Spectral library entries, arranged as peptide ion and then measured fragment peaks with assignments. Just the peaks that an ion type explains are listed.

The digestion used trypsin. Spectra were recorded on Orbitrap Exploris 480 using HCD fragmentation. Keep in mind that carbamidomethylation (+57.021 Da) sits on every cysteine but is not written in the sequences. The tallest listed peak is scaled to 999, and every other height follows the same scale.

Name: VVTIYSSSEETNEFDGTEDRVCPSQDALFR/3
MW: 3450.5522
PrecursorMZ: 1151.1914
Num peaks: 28
136.076 186 immonium Y
171.149 549 a2
175.119 134 y1
187.145 356 internal TI-28
199.144 613 b2
215.139 229 internal TI
282.181 800 b3-18
300.192 940 b3
378.200 97 internal TIY
385.281 188 a4
395.266 399 b4-18
413.276 179 b4
506.308 554 y4
674.837 128 y11^2+
732.363 133 y12^2+
875.915 999 y15^2+
1006.964 209 y17^2+
1128.505 155 y19^2+
1179.037 263 y20^2+
1235.034 120 y21-17^2+
1243.542 348 y21^2+
1308.071 173 y22^2+
1351.589 399 y23^2+
1395.112 365 y24^2+
1438.618 701 y25^2+
1520.150 694 y26^2+
1576.711 123 y27^2+
1750.819 123 y15
Estimated confidence: 99%

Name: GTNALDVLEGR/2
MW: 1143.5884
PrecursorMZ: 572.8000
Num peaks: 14
141.065 101 b2-18
158.091 145 y1-17
175.117 130 y1
232.137 315 y2
255.106 136 b3-18
273.116 224 b3
316.157 111 a4
344.152 272 b4
361.176 149 y3
474.262 377 y4
688.350 999 y6
801.439 860 y7
872.477 295 y8
986.507 129 y9
Estimated confidence: 99%

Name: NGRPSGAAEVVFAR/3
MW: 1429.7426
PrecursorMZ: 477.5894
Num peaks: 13
120.079 243 immonium F
175.116 294 y1
246.152 175 y2
393.218 951 y3
492.287 999 y4
569.269 266 b6
591.352 682 y5
612.311 272 a7
640.308 441 b7
683.343 208 a8
711.343 430 b8
720.387 272 y6
840.386 709 b9
Estimated confidence: 99%